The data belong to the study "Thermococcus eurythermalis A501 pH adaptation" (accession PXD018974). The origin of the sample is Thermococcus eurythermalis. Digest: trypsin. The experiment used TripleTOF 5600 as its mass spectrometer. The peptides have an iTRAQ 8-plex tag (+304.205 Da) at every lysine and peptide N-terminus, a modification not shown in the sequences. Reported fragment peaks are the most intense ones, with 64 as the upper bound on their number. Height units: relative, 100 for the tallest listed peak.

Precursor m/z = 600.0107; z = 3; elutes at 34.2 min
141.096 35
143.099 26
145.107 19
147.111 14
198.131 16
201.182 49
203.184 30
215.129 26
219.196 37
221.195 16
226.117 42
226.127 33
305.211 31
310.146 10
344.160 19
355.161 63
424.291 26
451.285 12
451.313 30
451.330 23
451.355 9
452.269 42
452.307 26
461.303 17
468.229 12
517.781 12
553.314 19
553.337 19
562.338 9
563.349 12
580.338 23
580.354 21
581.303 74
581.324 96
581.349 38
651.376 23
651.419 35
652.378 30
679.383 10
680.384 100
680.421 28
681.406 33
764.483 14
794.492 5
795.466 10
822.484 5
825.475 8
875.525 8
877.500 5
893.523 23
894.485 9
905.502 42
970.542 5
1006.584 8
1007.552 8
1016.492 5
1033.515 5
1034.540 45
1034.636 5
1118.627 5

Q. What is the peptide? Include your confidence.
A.
1. FEVPQELAEK, probability 99%

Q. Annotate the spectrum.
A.
ion	m/z
b3	680.38
b2	581.32
int PQE	355.16
b6	1034.54
b5	905.50
b1	452.27
intact tag	305.21
y1	451.31
a3	652.38
a1	424.29
y3	651.38
y5	893.52
y2	580.35
a2	553.34
y4	764.48
y2-NH3	563.35
y2-H2O	562.34
y5-H2O	875.53
a5	877.50
y7	1118.63

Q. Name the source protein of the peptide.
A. Large ribosomal subunit protein eL8 (rpl7ae, A0A097QVG5), residues 9 to 18.

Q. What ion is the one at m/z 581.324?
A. The ion observed at m/z 581.324 is b2. It represents the first 2 residues (FE), charge 1+.

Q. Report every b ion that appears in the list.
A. b1, b2, b3, b5 and b6.